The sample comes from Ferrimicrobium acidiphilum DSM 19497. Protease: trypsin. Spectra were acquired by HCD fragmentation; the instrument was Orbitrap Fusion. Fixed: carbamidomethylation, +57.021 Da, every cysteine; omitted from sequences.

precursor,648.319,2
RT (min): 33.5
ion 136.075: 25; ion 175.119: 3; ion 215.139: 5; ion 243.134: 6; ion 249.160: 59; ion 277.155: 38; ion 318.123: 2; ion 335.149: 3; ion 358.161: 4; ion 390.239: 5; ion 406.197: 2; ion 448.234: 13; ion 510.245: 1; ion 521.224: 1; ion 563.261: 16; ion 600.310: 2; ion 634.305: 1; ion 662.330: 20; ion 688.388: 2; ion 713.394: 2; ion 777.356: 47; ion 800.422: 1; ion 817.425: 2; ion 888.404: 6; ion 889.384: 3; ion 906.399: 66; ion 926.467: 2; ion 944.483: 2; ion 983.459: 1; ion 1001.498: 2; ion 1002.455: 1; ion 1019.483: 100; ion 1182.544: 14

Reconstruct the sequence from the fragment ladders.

Given a precursor m/z of 648.319 and a charge of 2+, the neutral mass equals 1294.623 Da.

y ions read from the C-terminal end; the starting point is water plus a proton (19.018):
y1 175.119: +156.101 = R
y2 335.149: +160.030 = C(+57.02)
y3 448.234: +113.085 = L/I
y4 563.261: +115.027 = D
y5 662.330: +99.069 = V
y6 777.356: +115.026 = D
y7 906.399: +129.043 = E
y8 1019.483: +113.084 = L/I
y9 1182.544: +163.061 = Y
MH+ minus the last y ion: 113.09 = L/I

b-ion ladder, read starting at the N-terminus, from a single proton (1.007):
b2 277.155: +276.148 = possibly L/I + Y (order not shown)
b3 390.239: +113.084 = L/I
b5 634.305: +244.066 = possibly D + E (order not shown)

matched_peptide = LYLEDVDLCR; calculated_mass = 1294.623 Da. The steps do not tell L from I, so the letters chosen there are not shown by the ladders.

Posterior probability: 0.99
Fragment ions: 1019.48 = y8, 906.40 = y7, 249.16 = a2, 777.36 = y6, 277.16 = b2, 136.08 = Imm-Y, 662.33 = y5, 563.26 = y4, 1182.54 = y9, 448.23 = y3, 243.13 = int(LE), 390.24 = b3, 215.14 = int(LE-CO), 358.16 = int(LED), 335.15 = y2, 175.12 = y1, 406.20 = int(YLE), 318.12 = y2-NH3, 521.22 = int(YLED), 510.25 = y8(2+), 1002.46 = y8-NH3, 634.31 = b5